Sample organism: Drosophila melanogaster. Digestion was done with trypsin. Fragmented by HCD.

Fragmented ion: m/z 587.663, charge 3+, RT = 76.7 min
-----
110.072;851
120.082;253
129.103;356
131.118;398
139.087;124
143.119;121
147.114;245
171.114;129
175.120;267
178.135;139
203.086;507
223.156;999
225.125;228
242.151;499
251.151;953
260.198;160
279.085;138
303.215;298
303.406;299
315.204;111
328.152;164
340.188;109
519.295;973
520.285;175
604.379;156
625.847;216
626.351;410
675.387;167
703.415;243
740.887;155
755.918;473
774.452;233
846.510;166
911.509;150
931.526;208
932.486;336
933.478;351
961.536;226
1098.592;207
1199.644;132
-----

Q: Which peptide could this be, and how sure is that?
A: HLPTLTHDELTTVRK (confidence 99%)

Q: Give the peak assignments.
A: {"a2": 223.16, "b2": 251.15, "immonium H": 110.07, "y13^2+": 755.92, "y1-H2O": 129.10, "y2": 303.22, "y1": 147.11, "y8": 961.54, "y9": 1098.59, "y7": 846.51, "y5": 604.38, "y10": 1199.64}

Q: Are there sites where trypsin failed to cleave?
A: The peptide has 1, after R14.

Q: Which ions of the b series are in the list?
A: b2.